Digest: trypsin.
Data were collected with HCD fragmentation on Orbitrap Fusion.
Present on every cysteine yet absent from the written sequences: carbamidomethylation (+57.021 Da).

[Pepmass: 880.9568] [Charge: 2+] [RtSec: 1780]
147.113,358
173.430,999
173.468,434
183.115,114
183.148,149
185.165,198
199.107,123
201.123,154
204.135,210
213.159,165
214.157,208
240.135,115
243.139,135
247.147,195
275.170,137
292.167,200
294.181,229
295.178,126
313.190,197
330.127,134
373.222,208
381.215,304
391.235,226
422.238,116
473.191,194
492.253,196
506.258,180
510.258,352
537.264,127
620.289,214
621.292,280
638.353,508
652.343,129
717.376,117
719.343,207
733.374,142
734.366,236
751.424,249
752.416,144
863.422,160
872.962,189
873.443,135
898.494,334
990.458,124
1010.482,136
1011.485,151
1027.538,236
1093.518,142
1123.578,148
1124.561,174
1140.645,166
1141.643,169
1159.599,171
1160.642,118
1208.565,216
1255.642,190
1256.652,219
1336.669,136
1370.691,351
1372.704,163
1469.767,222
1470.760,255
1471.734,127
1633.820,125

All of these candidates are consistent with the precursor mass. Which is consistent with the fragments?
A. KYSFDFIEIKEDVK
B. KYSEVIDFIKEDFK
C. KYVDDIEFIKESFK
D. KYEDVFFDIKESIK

C. In terms of matched b and y ions, the counts are 3 for A, 5 for B, 20 for C and 3 for D.

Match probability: 99%
Peak identities:
y5	638.353
y1	147.113
y4	510.258
y11	1370.691
y7	898.494
y3	381.215
b5	621.292
y12+i	1470.760
y6	751.424
y8	1027.538
b6	734.366
y2	294.181
b3	391.235
y12	1469.767
y10+i	1256.652
b3-H2O	373.222
b2	292.167
y4-H2O	492.253
internal DDIE	473.191
y10	1255.642
b4	506.258
y9+i	1141.643
y9	1140.645
b7	863.422
b8+i	1011.485
b9	1123.578
b8	1010.482